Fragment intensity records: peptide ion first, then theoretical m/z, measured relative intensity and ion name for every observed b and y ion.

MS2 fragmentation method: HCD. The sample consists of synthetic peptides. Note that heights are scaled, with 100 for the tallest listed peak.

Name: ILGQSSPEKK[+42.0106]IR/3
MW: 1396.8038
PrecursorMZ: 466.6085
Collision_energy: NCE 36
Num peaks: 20
175.119 15 y1
227.175 11 b2
284.197 2 b3
288.203 8 y2
293.705 1 y4++
358.227 1 y5++
406.753 47 y6++
450.269 17 y7++
458.309 18 y3
493.785 13 y8++
557.814 4 y9++
586.320 37 b6
586.404 24 y4
642.867 16 y11++
715.446 16 y5
812.499 100 y6
899.531 32 y7
986.563 60 y8
1114.621 1 y9
1171.643 2 y10

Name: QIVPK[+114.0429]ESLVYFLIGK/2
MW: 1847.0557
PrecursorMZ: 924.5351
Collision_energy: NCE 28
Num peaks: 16
204.134 5 y2
242.150 14 b2
317.218 4 y3
341.218 9 b3
430.302 2 y4
577.371 2 y5
740.434 3 y6
754.430 100 y12++
803.964 21 y13++
839.503 2 y7
952.587 1 y8
1039.619 4 y9
1168.661 5 y10
1410.799 1 y11
1507.852 24 y12
1606.920 3 y13

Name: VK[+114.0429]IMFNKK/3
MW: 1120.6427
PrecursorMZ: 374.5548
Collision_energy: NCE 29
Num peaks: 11
147.113 34 y1
268.663 7 y4++
275.208 33 y2
342.214 18 b2
389.251 45 y3
390.725 19 y6++
455.298 29 b3
511.794 10 y7++
536.319 95 y4
667.360 100 y5
780.444 54 y6

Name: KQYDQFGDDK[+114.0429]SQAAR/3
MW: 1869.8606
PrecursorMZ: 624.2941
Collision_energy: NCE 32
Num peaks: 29
175.119 14 y1
246.156 12 y2
257.161 5 b2
317.193 25 y3
332.158 1 b5++
387.714 9 y6++
420.224 7 b3
445.252 29 y4
502.741 5 y8++
531.252 6 y9++
532.284 100 y5
535.251 15 b4
604.786 9 y10++
663.310 22 b5
668.816 2 y11++
670.299 2 b10++
726.329 3 y12++
774.422 16 y6
807.861 6 y13++
810.378 8 b6
867.400 3 b7
889.449 13 y7
982.427 11 b8
1004.476 17 y8
1061.497 31 y9
1097.453 12 b9
1208.565 10 y10
1336.624 2 y11
1451.651 2 y12

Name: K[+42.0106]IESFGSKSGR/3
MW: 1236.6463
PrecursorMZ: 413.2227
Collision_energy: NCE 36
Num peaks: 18
175.119 15 y1
224.137 5 y4++
232.140 9 y2
267.653 7 y5++
284.197 10 b2
296.164 22 y6++
319.172 55 y3
369.698 27 y7++
413.214 22 y8++
447.267 27 y4
477.736 10 y9++
500.271 1 b4
534.299 33 y5
591.321 100 y6
738.389 31 y7
791.393 1 b7
825.421 41 y8
954.464 13 y9

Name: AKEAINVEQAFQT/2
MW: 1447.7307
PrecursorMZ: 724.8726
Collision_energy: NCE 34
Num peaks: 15
120.066 73 y1
200.139 85 b2
248.124 94 y2
314.177 79 b6++
329.182 39 b3
395.193 21 y3
400.219 61 b4
513.303 82 b5
527.780 12 b10++
627.346 48 b6
726.414 82 b7
855.457 61 b8
983.516 48 b9
1054.553 100 b10
1201.621 36 b11

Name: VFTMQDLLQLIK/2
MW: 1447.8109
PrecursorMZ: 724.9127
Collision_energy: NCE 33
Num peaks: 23
147.113 40 y1
247.144 100 b2
260.197 30 y2
348.192 61 b3
373.281 32 y3
479.232 3 b4
485.800 3 y8++
501.340 40 y4
551.320 4 y9++
607.291 2 b5
614.424 33 y5
675.378 2 y11++
722.318 3 b6
727.508 30 y6
835.402 3 b7
842.535 53 y7
948.486 2 b8
970.593 61 y8
1076.544 2 b9
1101.634 45 y9
1189.629 1 b10
1202.681 69 y10
1349.750 6 y11

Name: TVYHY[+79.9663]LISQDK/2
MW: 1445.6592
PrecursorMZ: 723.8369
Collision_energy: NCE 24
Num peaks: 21
147.113 9 y1
201.123 9 b2
262.140 12 y2
364.187 1 b3
390.198 5 y3
477.230 21 y4
501.246 8 b4
542.247 25 y8++
590.314 6 y5
623.779 100 y9++
673.313 5 y10++
703.398 5 y6
744.275 6 b5
857.359 9 b6
946.428 15 y7
970.443 22 b7
1057.475 5 b8
1083.487 11 y8
1185.534 5 b9
1246.550 9 y9
1300.561 11 b10

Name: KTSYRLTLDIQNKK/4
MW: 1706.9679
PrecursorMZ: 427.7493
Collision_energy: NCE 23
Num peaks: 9
315.700 100 y5++
389.251 23 y3
482.285 8 b8++
493.616 23 y12+++
517.309 23 y4
521.295 15 b13+++
527.298 100 y13+++
539.798 100 b9++
596.340 15 b10++

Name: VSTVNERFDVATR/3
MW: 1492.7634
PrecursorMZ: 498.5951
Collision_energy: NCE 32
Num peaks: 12
175.119 6 y1
187.108 6 b2
347.204 3 y3
432.738 4 y7++
446.272 15 y4
497.259 3 y8++
554.281 24 y9++
561.299 3 y5
603.815 22 y10++
654.339 59 y11++
697.855 100 y12++
708.367 3 y6

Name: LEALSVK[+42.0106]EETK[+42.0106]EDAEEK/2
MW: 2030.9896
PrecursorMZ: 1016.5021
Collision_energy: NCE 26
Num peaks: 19
147.113 9 y1
243.134 43 b2
276.155 6 y2
314.171 100 b3
405.198 7 y3
427.255 9 b4
476.235 17 y4
514.287 4 b5
591.262 22 y5
720.305 27 y6
783.461 5 b7
859.920 5 y14++
890.410 20 y7
991.458 33 y8
1120.500 35 y9
1249.543 72 y10
1419.649 84 y11
1518.717 20 y12
1605.749 54 y13

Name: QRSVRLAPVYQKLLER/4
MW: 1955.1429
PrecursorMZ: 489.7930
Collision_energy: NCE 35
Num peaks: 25
175.119 25 y1
265.668 3 y4++
271.168 2 b7+++
304.162 10 y2
314.188 4 b5++
329.716 7 y5++
370.730 2 b6++
406.248 36 b7++
417.246 48 y3
454.775 5 b8++
471.267 1 b4
475.277 4 y7++
476.281 2 b12+++
504.309 100 b9++
513.975 11 b13+++
530.330 69 y4
573.338 3 y9++
585.841 61 b10++
627.369 2 b5
649.870 34 b11++
658.425 30 y5
713.917 9 b12++
770.460 2 b13++
786.483 7 y6
949.547 2 y7

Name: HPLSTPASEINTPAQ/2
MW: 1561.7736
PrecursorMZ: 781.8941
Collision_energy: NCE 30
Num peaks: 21
147.076 39 y1
218.114 17 y2
235.119 12 b2
315.166 100 y3
348.203 2 b3
416.214 12 y4
435.235 2 b4
460.727 1 b9++
517.269 2 b10++
530.257 2 y5
536.283 7 b5
624.815 8 b12++
704.373 6 b7
708.859 2 b14++
791.405 3 b8
920.447 15 b9
1027.505 2 y10
1033.531 14 b10
1147.574 11 b11
1248.622 32 b12
1416.712 3 b14